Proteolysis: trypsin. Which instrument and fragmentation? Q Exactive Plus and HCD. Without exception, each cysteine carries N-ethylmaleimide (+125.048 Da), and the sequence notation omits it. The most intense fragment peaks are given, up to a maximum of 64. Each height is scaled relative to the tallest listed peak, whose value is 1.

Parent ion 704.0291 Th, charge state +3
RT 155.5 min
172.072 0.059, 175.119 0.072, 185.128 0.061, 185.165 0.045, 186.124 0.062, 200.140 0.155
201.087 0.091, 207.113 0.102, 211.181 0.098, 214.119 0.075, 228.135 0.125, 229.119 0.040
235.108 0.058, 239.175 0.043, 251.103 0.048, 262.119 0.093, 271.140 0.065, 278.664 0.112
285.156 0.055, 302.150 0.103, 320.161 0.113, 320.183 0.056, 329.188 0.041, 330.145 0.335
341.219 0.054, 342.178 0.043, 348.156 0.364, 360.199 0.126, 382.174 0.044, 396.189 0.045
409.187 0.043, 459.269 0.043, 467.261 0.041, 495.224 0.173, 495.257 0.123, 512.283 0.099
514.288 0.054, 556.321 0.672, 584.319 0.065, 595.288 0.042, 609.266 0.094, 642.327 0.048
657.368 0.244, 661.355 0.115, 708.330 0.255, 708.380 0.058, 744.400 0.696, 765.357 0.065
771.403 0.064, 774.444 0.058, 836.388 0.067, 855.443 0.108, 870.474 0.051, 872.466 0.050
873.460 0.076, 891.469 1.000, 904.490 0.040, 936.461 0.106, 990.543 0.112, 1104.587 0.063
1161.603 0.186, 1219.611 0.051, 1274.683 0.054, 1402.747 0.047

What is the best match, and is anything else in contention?
1. [+42.0106]-ASFFNVGALGNVFSTPVGQR | 99%

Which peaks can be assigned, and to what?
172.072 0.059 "int(GN)", 175.119 0.072 "y_1", 185.128 0.061 "int(AL)", 185.165 0.045 "none", 186.124 0.062 "int(NV-CO)", 200.140 0.155 "none"
201.087 0.091 "b_2", 207.113 0.102 "int(SF-CO)", 211.181 0.098 "none", 214.119 0.075 "int(NV)", 228.135 0.125 "int(VGA)", 229.119 0.040 "none"
235.108 0.058 "int(SF)", 239.175 0.043 "none", 251.103 0.048 "none", 262.119 0.093 "int(FN)", 271.140 0.065 "int(NVG)", 278.664 0.112 "y_5 2+"
285.156 0.055 "int(LGN)", 302.150 0.103 "none", 320.161 0.113 "a_3", 320.183 0.056 "y_6-H2O 2+", 329.188 0.041 "y_6 2+", 330.145 0.335 "b_3-H2O"
341.219 0.054 "int(VGAL)", 342.178 0.043 "int(NVGA)", 348.156 0.364 "b_3", 360.199 0.126 "y_3", 382.174 0.044 "int(SFF)", 396.189 0.045 "none"
409.187 0.043 "int(FFN)", 459.269 0.043 "y_4", 467.261 0.041 "none", 495.224 0.173 "b_4", 495.257 0.123 "none", 512.283 0.099 "none"
514.288 0.054 "none", 556.321 0.672 "y_5", 584.319 0.065 "none", 595.288 0.042 "none", 609.266 0.094 "b_5", 642.327 0.048 "none"
657.368 0.244 "y_6", 661.355 0.115 "none", 708.330 0.255 "b_6", 708.380 0.058 "none", 744.400 0.696 "y_7", 765.357 0.065 "b_7"
771.403 0.064 "none", 774.444 0.058 "none", 836.388 0.067 "b_8", 855.443 0.108 "none", 870.474 0.051 "none", 872.466 0.050 "none"
873.460 0.076 "y_8-H2O", 891.469 1.000 "y_8", 904.490 0.040 "none", 936.461 0.106 "none", 990.543 0.112 "y_9", 1104.587 0.063 "y_10"
1161.603 0.186 "y_11", 1219.611 0.051 "b_12", 1274.683 0.054 "y_12", 1402.747 0.047 "y_14"